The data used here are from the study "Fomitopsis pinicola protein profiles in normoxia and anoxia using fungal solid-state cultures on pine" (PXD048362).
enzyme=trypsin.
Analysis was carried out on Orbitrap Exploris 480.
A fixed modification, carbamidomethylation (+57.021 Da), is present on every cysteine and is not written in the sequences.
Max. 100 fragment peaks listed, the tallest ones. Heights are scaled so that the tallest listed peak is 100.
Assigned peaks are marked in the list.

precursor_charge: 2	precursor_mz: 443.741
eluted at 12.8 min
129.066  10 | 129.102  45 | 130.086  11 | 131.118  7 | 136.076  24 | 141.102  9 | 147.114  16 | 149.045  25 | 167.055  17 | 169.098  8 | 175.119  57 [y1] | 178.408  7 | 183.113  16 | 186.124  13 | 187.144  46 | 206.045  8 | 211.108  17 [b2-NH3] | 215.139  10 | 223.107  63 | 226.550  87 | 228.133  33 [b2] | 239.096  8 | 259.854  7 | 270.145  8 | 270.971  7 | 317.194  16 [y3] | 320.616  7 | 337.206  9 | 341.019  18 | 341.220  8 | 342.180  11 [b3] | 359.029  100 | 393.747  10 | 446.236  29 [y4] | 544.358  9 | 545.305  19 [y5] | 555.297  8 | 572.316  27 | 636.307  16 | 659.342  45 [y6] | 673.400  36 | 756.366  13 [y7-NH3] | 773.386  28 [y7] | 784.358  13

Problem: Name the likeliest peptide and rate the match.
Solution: LNNVEAAR (firm, 99%)

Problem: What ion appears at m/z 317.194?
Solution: m/z 317.194 is labelled y3, which refers to the last 3 residues (AAR), charge 1+.